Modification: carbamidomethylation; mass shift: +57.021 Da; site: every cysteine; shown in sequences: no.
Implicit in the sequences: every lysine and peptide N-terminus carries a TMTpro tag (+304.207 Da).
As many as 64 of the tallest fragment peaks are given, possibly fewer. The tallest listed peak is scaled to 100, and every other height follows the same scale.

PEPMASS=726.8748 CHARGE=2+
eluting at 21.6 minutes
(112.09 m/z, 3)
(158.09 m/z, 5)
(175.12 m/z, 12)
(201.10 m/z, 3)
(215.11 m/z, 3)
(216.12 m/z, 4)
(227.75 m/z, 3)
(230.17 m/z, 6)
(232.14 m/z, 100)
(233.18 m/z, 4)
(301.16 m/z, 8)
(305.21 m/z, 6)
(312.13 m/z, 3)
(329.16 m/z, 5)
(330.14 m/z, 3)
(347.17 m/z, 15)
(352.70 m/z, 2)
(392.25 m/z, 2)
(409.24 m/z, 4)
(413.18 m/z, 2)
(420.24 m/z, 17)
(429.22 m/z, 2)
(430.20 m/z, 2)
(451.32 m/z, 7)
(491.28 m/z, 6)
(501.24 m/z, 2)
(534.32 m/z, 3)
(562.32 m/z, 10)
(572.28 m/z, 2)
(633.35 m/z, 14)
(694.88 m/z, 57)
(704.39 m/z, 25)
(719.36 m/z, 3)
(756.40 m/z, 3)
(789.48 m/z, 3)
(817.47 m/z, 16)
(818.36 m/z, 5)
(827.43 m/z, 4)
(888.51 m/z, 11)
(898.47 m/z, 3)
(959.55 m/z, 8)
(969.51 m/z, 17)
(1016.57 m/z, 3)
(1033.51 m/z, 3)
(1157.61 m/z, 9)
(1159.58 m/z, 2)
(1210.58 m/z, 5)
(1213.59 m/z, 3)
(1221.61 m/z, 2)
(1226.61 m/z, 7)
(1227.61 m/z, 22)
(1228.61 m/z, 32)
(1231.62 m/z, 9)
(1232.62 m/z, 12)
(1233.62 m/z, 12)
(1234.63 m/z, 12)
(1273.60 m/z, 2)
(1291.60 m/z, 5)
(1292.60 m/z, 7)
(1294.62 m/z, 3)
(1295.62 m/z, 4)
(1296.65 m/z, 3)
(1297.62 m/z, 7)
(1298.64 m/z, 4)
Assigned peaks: 175.12 = y1+ +R; 232.14 = y2+ +G; 347.17 = y3+ +N(deam); 1033.51 = y11+; 420.24 = b1+ +D; 491.28 = b2+ +A; 562.32 = b3+ +A; 633.35 = b4+ +A; 704.39 = b5+ +A; 817.47 = b6+ +L; 888.51 = b7+ +A; 959.55 = b8+ +A; 1221.61 = b10+ +M(ox)N(deam); 158.09 = y1-NH3+; 215.11 = y2-NH3+; 329.16 = y3-H2O+; 330.14 = y3-NH3+; 430.20 = y4-CH4SO+; 501.24 = y5-CH4SO+; 756.40 = y8-CH4SO+; 827.43 = y9-CH4SO+; 898.47 = y10-CH4SO+; 969.51 = y11-CH4SO+; 1157.61 = b10-CH4SO+; 392.25 = a1+; 534.32 = a3+; 789.48 = a6+; 694.88 = p-CH4SO++; 112.09 = imm(R-NH3); 305.21 = tag ion
Peptide candidates:
1. DAAAALAAM(ox)N(deam)GR (99%)
Modifications: oxidation on M9 and deamidation on N10
Formula: C53[13C]7H102N16[15N]2O21S
Calculated monoisotopic mass: 1451.7363 Da
Mass error: -0.9 ppm
Share of listed intensity explained: 64%
Bond coverage: 11 of 11
Protein: Nucleolysin TIAR (TIAL1, Q01085)
Protein positions: 60-71
Organism: Homo sapiens

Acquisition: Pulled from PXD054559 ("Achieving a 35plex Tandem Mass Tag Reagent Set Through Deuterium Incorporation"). Sample from Homo sapiens. The sample: material: cells. Digestion enzyme: trypsin. Fragmentation by HCD.